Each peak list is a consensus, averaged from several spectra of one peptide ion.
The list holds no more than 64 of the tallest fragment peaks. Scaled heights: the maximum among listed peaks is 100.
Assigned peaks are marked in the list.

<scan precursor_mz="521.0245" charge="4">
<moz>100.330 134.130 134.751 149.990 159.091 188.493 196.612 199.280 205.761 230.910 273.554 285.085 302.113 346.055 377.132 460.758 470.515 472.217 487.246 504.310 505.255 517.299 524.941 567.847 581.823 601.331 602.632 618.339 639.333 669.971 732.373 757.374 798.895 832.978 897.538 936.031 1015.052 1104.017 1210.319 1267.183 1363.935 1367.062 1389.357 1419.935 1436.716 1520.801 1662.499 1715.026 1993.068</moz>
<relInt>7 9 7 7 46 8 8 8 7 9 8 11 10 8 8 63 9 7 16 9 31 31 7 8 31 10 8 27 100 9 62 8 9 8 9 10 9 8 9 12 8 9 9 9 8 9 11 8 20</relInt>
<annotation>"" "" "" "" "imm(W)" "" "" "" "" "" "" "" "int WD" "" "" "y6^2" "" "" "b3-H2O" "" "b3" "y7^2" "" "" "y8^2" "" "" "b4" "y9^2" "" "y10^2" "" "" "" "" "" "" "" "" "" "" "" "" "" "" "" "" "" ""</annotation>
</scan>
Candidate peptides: {"(+144.10)-MQTLWDEIMDINK(+144.10)R": "secure, 99%"}

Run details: The sample derives from Plasmodium falciparum. The data were collected using HCD fragmentation.